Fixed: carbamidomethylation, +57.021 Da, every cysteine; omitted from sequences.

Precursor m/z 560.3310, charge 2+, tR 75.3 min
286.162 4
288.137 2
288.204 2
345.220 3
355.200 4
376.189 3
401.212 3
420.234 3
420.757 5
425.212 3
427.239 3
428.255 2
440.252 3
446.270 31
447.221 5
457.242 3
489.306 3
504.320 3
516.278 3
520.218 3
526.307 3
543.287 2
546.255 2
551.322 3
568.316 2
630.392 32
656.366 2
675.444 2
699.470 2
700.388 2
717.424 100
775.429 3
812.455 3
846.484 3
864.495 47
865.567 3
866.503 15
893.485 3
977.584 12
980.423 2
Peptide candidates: {"AALFSALTGLR": "confident, 99%"}
Mods: none
Formula: C51H86N14O14
Calculated mass: 1118.6448 Da
Matched intensity: 73%
Cleavages seen: 7 of 10
Source protein: Recombinase (BKM63_14110, A0A1J7BSI9)
Matched peaks: y2 = 288.204 | y3 = 345.220 | y4-18 = 428.255 | y4 = 446.270 | b6-18 = 543.287 | precursor-18^2+ = 551.322 | y6 = 630.392 | b7-18 = 656.366 | y7-17 = 700.388 | y7 = 717.424 | b8 = 775.429 | y8-18 = 846.484 | y8 = 864.495 | y9 = 977.584

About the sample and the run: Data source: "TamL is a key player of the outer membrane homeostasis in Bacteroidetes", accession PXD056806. Organism of origin: Flavobacterium johnsoniae. Conditions of this sample: medium: CYE medium. Digestion was done with trypsin. Spectra were acquired on timsTOF Pro.